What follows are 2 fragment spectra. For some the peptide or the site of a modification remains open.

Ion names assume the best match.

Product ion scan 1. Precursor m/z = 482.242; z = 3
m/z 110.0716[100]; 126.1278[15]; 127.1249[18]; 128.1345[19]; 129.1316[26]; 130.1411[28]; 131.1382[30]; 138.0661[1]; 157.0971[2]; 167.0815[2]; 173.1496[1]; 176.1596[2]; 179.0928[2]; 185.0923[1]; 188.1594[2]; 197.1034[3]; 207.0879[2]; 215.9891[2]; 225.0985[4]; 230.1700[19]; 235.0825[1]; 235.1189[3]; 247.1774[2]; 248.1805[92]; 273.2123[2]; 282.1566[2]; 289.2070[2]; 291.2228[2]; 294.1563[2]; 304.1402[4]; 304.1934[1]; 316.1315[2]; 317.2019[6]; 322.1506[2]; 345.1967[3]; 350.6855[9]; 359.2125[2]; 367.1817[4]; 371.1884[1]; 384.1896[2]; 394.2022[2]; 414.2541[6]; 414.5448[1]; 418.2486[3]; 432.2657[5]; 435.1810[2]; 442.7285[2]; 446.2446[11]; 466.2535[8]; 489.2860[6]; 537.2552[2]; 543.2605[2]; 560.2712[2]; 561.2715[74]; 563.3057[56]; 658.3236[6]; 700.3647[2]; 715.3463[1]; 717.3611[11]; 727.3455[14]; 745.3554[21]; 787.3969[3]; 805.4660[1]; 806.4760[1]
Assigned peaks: -
Proposed sequence: unassigned

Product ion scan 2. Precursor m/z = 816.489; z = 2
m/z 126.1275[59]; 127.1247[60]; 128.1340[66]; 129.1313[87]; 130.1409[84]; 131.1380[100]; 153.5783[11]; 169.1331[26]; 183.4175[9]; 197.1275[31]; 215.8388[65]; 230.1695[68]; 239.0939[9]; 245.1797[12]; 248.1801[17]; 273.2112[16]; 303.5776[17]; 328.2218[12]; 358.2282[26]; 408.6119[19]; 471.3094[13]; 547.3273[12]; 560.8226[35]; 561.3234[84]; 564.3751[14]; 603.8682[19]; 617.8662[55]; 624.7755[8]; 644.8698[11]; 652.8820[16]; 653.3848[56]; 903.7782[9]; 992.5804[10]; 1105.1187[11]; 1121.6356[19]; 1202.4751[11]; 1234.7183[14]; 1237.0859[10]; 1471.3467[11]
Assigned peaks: -
Proposed sequence: no confident match

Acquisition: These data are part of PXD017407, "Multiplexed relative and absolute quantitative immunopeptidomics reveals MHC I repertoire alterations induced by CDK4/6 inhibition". organism=Homo sapiens. The study develops a quantitative immunopeptidomics platform that uses heavy isotope-coded peptide MHC standards and TMT multiplexing to measure MHC class I peptide repertoire changes. Melanoma cell lines were treated with the CDK4/6 inhibitor palbociclib (1 or 10 µM, 72 h) or DMSO, with three biological replicates per condition pooled into TMT 6-plex runs; interferon-gamma stimulation was also profiled. Experimental condition: strain: SK-MEL-5; material: cultured cells; extract: MHC class I immunoprecipitated peptides. No protease step here; the peptides were measured undigested. Tandem mass spectra were obtained on Q Exactive HF by means of HCD fragmentation.